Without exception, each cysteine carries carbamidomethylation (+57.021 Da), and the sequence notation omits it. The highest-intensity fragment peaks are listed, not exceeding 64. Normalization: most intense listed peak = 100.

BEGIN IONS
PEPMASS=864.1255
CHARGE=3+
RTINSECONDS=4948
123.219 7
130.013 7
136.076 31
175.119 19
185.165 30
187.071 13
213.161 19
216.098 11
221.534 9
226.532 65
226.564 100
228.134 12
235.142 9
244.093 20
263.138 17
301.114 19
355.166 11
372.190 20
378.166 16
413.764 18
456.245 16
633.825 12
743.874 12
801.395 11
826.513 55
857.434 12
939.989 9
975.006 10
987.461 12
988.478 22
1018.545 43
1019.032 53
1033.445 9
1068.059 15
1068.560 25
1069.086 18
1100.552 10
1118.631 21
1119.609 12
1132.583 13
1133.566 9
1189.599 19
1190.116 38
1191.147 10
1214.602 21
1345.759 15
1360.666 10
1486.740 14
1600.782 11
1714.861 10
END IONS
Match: VLNEVSAGRFGDGGIYEPLLNTIR
Estimated probability: 90%
PTMs: none; Calculated mass: 2589.3551 Da; Explained intensity: 37%; Cleavages seen: 9 of 23; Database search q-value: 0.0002; From protein: Alpha-1,4 glucan phosphorylase (FOMPIDRAFT_1124792, S8FLU7); Protein positions: 780-803; Measured neutral mass: 2589.355 Da; Stretches of unproven order: V1-L2, A7-D12, G13-I15, Y16-E17, P18-I23
Assigned peaks:
ion	m/z
imm. Y	136.08
y1+	175.12
a2+	185.17
b2+	213.16
int(SAG)	216.10
int(GGI)	228.13
y7++	413.76
b4+	456.25
y7+	826.51
y18++	975.01
y19++	1018.55
y20++	1068.06
y20++ 13C	1068.56
y9+	1118.63
y21++	1132.58
y22++	1189.60
y12+	1345.76

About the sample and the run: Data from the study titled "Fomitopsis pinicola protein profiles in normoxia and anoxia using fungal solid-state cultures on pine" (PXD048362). The sample was taken from Fomitopsis pinicola. Proteolysis: trypsin. Instrument | Orbitrap Exploris 480.